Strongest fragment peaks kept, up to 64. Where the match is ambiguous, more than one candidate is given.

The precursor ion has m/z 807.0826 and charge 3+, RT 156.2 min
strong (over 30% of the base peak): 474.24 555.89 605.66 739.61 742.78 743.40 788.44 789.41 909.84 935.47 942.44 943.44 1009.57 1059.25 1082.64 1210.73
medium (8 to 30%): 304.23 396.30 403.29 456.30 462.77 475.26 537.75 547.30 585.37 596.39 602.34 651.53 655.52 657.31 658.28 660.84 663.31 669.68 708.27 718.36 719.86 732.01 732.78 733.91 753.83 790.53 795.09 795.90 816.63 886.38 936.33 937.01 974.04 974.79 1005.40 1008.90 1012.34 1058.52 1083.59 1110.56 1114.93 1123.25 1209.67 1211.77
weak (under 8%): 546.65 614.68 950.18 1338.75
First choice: (+229.16)-YYTPSTPAVQFFWQAVER, 99%
PTMs: a TMT 6/10/11-plex tag on the N-terminus | Formula: C113[13C]4H164N25[15N]O30 | Calculated monoisotopic mass: 2418.2211 Da | Precursor error: +2.0 ppm | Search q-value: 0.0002 | Protein's organism: Paratrimastix pyriformis | Order not fixed by the main ion series: Y1-T3, P4-T6, P7-A8
Annotation: [(304.23, "y2"), (403.29, "y3"), (474.24, "y4"), (602.34, "y5"), (788.44, "y6"), (935.47, "y7"), (1082.64, "y8"), (1210.73, "y9"), (655.52, "y10^2"), (739.61, "y12^2"), (657.31, "b3"), (942.44, "b6"), (1110.56, "b8"), (555.89, "b8^2"), (1209.67, "b9"), (669.68, "b10^2"), (742.78, "b11^2"), (816.63, "b12^2"), (909.84, "b13^2"), (1008.90, "b15^2"), (1058.52, "b16^2"), (1123.25, "b17^2"), (456.30, "y4-H2O"), (596.39, "b9-H2O^2"), (733.91, "b11-H2O^2"), (605.66, "b9^2 or y9^2"), (475.26, "y4 iso1"), (658.28, "b3 iso1"), (936.33, "y7 iso1"), (943.44, "b6 iso1"), (1083.59, "y8 iso1"), (1211.77, "y9 iso1")]

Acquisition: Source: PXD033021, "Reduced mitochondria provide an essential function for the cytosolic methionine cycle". The sample was prepared from Paratrimastix pyriformis. Conditions of this sample: material: cells; tmt channels: differential centrifugation subcellular fractions (LOPIT). Proteins were digested with trypsin. Tandem mass spectra were obtained on Orbitrap Fusion by means of CID fragmentation. Fragment m/z values are accurate only to about 0.5.